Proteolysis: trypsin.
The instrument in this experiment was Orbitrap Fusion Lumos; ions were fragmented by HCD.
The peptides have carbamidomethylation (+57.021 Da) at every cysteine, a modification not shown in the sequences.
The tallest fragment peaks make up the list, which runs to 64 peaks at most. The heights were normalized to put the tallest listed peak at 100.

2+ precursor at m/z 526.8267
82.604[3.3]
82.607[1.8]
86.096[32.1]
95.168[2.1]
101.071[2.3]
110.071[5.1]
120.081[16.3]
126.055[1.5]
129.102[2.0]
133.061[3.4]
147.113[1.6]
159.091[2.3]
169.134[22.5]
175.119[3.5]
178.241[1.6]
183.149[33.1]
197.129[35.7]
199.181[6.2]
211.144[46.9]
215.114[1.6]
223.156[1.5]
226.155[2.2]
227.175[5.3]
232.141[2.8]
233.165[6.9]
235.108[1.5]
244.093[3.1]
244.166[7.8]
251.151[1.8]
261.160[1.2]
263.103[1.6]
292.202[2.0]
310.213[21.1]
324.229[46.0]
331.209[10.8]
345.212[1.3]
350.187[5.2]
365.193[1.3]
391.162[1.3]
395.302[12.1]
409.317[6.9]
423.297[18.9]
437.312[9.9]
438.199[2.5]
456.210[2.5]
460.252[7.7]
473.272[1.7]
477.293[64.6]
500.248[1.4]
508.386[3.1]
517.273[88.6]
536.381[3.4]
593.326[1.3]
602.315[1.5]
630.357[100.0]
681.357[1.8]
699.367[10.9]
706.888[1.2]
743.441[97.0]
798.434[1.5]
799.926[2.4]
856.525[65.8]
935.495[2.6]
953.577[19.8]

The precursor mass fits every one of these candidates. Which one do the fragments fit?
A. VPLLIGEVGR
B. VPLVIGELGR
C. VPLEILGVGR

A; VPLLIGEVGR.

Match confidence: confident, 99%
Peaks accounted for:
y1	175.119
y2	232.141
y3	331.209
y4	460.252
y5	517.273
y6	630.357
y7	743.441
y8	856.525
y9	953.577
y9²⁺	477.293
b2	197.129
b3	310.213
b4	423.297
b5	536.381
y2-NH3	215.114
y5-NH3	500.248
b3-H2O	292.202
a2	169.134
a4	395.302
a5	508.386
int PL-CO	183.149
int LL-CO	199.181
int PL	211.144
int LL	227.175
int PLL	324.229
int PLLI	437.312
L/I immonium	86.096
Probable co-eluting peptide: IFDQWNIHIHVPEGATPK (4+), giving y1 147.113, y2 244.166, b2 261.160, y3 345.212, y5 473.272, y6 602.315, y7 699.367, y8 798.434, y9 935.495